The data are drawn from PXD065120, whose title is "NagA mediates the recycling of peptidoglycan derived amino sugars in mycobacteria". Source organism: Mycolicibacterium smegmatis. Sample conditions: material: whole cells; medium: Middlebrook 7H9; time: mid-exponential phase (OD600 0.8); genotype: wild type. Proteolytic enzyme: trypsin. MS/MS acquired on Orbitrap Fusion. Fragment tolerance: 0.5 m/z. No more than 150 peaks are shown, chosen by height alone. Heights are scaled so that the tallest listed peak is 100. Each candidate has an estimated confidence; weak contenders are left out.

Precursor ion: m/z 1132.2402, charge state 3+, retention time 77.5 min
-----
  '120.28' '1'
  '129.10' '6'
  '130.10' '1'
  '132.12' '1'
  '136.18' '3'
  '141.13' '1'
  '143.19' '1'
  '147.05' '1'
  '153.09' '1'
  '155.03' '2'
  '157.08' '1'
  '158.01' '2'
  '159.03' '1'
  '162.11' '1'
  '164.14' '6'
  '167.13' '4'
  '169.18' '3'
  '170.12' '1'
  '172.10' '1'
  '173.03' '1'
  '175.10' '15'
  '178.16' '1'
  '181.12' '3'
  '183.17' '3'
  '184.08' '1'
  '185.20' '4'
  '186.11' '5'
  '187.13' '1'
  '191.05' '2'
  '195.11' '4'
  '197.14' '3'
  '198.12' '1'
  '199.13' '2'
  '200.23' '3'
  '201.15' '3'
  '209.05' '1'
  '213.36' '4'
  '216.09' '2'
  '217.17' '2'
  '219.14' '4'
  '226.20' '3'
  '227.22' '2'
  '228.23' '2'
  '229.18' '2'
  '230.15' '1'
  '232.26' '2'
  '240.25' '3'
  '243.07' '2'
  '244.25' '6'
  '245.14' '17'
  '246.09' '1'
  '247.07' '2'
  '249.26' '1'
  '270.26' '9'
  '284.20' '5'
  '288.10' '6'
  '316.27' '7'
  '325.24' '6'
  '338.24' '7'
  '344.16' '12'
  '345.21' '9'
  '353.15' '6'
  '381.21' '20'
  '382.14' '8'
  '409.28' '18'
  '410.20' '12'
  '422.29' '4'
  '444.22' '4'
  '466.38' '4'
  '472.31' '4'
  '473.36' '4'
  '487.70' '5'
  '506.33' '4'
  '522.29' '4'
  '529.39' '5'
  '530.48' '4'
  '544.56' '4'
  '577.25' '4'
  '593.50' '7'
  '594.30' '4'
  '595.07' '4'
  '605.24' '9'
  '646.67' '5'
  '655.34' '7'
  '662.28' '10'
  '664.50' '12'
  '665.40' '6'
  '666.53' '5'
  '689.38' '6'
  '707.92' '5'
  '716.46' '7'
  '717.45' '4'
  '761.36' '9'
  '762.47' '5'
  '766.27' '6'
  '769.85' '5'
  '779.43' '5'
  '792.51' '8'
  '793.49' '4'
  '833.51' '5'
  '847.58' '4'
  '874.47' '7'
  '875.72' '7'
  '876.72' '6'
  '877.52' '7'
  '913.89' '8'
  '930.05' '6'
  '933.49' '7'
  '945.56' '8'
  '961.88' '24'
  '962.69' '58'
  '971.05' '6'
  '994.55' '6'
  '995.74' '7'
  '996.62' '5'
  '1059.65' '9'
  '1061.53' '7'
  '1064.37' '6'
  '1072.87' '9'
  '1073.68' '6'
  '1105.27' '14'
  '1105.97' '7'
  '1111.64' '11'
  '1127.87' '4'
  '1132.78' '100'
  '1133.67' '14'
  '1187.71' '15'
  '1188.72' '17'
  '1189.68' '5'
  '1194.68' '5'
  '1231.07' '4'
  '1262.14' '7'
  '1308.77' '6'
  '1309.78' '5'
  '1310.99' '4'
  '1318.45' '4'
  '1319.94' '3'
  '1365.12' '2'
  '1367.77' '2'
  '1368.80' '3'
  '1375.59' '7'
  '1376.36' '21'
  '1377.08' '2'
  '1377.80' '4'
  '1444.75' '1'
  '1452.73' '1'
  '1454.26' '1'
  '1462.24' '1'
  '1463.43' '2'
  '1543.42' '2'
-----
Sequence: VDGHPVGVIANQPM(ox)VLSGAIDNEASDKAASFIR, near certain
PTMs: oxidation on M14
Formula: C146H236N42O49S
Calculated monoisotopic mass: 3393.6987 Da
Mass error: +0.0 ppm
Intensity explained: 25%
Protein's organism: Mycolicibacterium smegmatis
Neutral mass: 3393.699 Da
Order not shown by the fragments: V1-H4, P13-M14, L16-A19, I20-D21, E23-A24, S25-D26, S30-F31
Identified fragments:
* 175.10 = y1
* 288.10 = y2
* 522.29 = y4
* 593.50 = y5
* 664.50 = y6
* 792.51 = y7
* 994.55 = y9
* 1194.68 = y11
* 1308.77 = y12
* 409.28 = b4
* 506.33 = b5
* 605.24 = b6
* 662.28 = b7
* 761.36 = b8
* 381.21 = b8(2+)
* 874.47 = b9
* 945.56 = b10
* 1059.65 = b11
* 1187.71 = b12
* 716.46 = b14(2+)
* 766.27 = b15(2+)
* 930.05 = b19(2+)
* 270.26 = y2-H2O
* 197.14 = b2-H2O
* 244.25 = a3
* 665.40 = y6 M+1
* 762.47 = b8 M+1
* 793.49 = y7 M+1
* 1309.78 = y12 M+1